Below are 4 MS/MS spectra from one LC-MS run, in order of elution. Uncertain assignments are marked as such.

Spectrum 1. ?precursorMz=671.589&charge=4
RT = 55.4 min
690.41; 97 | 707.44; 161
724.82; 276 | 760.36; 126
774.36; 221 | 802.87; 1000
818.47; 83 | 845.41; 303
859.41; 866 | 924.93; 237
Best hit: (tmtpro)-EDSARVY(ph)ENVGLMQQQK(tmtpro) - 0.90
Mods: a TMTpro tag on the N-terminus, phosphorylation on Y7 and a TMTpro tag on K17
Share of listed intensity explained: 87%
Protein match: Tyrosine-protein phosphatase non-receptor type 11 (PTPN11, Q06124)
Taxon: Homo sapiens
Measured neutral mass: 2682.327 Da
Order taken from the database: E1-N9, Q15-K17
Explained peaks:
690.41; 97 (y3-17) | 707.44; 161 (y3)
724.82; 276 (b9(2+)) | 760.36; 126 (?)
774.36; 221 (b10(2+)) | 802.87; 1000 (b11(2+))
818.47; 83 (y4-17) | 845.41; 303 (?)
859.41; 866 (b12(2+)) | 924.93; 237 (b13(2+))

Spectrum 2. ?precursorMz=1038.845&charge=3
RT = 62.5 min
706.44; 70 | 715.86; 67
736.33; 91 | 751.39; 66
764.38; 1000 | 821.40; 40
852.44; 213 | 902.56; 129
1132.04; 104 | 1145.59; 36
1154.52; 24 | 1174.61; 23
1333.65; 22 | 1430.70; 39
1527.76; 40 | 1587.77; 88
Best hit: (tmtpro)-EPGYTPPGAGNQNPPGMY(ph)PVTGPK(tmtpro) - 0.90
Mods: a TMTpro tag on the N-terminus, phosphorylation on Y18 and a TMTpro tag on K24
Share of listed intensity explained: 94%
Protein match: Lipoma-preferred partner (LPP, Q93052)
Taxon: Homo sapiens
Measured neutral mass: 3113.513 Da
Order taken from the database: E1-Y4, P6-A9, G10-Q12, G16-M17, P19-V20, T21-K24
Explained peaks:
706.44; 70 (y4) | 715.86; 67 (y10(2+))
736.33; 91 (?) | 751.39; 66 (b4)
764.38; 1000 (y11(2+)) | 821.40; 40 (y12(2+))
852.44; 213 (b5) | 902.56; 129 (y6)
1132.04; 104 (y19(2+)) | 1145.59; 36 (y7)
1154.52; 24 (?) | 1174.61; 23 (b9)
1333.65; 22 (y9) | 1430.70; 39 (y10)
1527.76; 40 (y11) | 1587.77; 88 (b13)

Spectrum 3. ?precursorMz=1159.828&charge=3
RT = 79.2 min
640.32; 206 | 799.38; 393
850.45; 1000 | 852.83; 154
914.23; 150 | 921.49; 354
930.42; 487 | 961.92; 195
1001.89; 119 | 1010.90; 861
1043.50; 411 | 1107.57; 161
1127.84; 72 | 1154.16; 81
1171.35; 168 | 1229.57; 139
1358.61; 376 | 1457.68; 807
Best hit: (tmtpro)-SYEDMIGEEVPS(ph)DQY(ph)YWAPLAQHER - 0.45; (tmtpro)-SYEDMIGEEVPSDQY(ph)Y(ph)WAPLAQHER - 0.20; (tmtpro)-SYEDMIGEEVPS(ph)DQYY(ph)WAPLAQHER - 0.20
The doubt is over which residue is modified.
Protein match: Catenin delta-1 (CTNND1, O60716)
Taxon: Homo sapiens
Measured neutral mass: 3476.462 Da
Explained peaks for the first candidate:
640.32; 206 (y5) | 799.38; 393 (b4)
850.45; 1000 (y7) | 852.83; 154 (?)
914.23; 150 (PS(ph)DQY(ph)Y internal) | 921.49; 354 (y8)
930.42; 487 (b5) | 961.92; 195 (y15-98(2+))
1001.89; 119 (y15-18(2+)) | 1010.90; 861 (y15(2+))
1043.50; 411 (b6) | 1107.57; 161 (y9)
1127.84; 72 (?) | 1154.16; 81 (p-17(3+))
1171.35; 168 (?) | 1229.57; 139 (b8)
1358.61; 376 (b9) | 1457.68; 807 (b10)

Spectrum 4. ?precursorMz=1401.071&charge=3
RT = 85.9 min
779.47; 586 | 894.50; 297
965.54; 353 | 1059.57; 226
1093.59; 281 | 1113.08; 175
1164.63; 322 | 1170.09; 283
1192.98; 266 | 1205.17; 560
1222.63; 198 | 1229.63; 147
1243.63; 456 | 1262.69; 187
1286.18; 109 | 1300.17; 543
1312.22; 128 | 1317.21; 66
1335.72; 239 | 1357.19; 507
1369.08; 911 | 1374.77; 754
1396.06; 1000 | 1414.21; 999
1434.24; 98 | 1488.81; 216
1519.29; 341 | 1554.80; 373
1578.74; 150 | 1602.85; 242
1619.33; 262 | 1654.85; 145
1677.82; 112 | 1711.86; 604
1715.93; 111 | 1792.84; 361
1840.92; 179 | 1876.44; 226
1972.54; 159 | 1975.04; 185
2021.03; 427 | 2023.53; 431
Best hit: (ac)-AQQAADK(tmtpro)YLY(ph)VDK(tmtpro)NFINNPLAQADWAAK(tmtpro) - 0.95
Mods: acetylation on the N-terminus, a TMTpro tag on K7, phosphorylation on Y10, a TMTpro tag on K13 and a TMTpro tag on K28
Share of listed intensity explained: 68%
Protein match: Myosin-9 (MYH9, P35579)
Taxon: Homo sapiens
Measured neutral mass: 4200.191 Da
Order taken from the database: A1-K7, P19-L20, W25-K28
Explained peaks:
779.47; 586 (y4) | 894.50; 297 (y5)
965.54; 353 (y6) | 1059.57; 226 (b7)
1093.59; 281 (y7) | 1113.08; 175 (b13(2+))
1164.63; 322 (y8) | 1170.09; 283 (b14(2+))
1192.98; 266 (?) | 1205.17; 560 (y16(2+))
1222.63; 198 (b8) | 1229.63; 147 (?)
1243.63; 456 (b15(2+)) | 1262.69; 187 (y17(2+))
1286.18; 109 (?) | 1300.17; 543 (b16(2+))
1312.22; 128 (y18(2+)) | 1317.21; 66 (?)
1335.72; 239 (b9) | 1357.19; 507 (b17(2+))
1369.08; 911 (?) | 1374.77; 754 (y10)
1396.06; 1000 (?) | 1414.21; 999 (b18(2+))
1434.24; 98 (?) | 1488.81; 216 (y11)
1519.29; 341 (b20(2+)) | 1554.80; 373 (b21(2+))
1578.74; 150 (b10) | 1602.85; 242 (y12)
1619.33; 262 (?) | 1654.85; 145 (?)
1677.82; 112 (b11) | 1711.86; 604 (b24(2+))
1715.93; 111 (y13) | 1792.84; 361 (b12)
1840.92; 179 (?) | 1876.44; 226 (?)
1972.54; 159 (?) | 1975.04; 185 (?)
2021.03; 427 (?) | 2023.53; 431 (?)

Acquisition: This one is from Homo sapiens. Phosphoproteomics study of how lung adenocarcinoma cells with ROS1 fusions adapt their signalling shortly after ALK/ROS1 kinase inhibition, focusing on Mig6 and EGFR feedback. Patient-derived ROS1 fusion cells (Cuto28) were treated with DMSO, afatinib, crizotinib or entrectinib, alone or combined with afatinib, in triplicate. The samples were TMT-multiplexed with a pooled boosting channel and profiled for tyrosine and global phosphorylation. Experimental condition: strain: Cuto28 (ROS1 fusion lung adenocarcinoma cell line); material: cells. For digestion, trypsin was used. MS instrument: Q Exactive.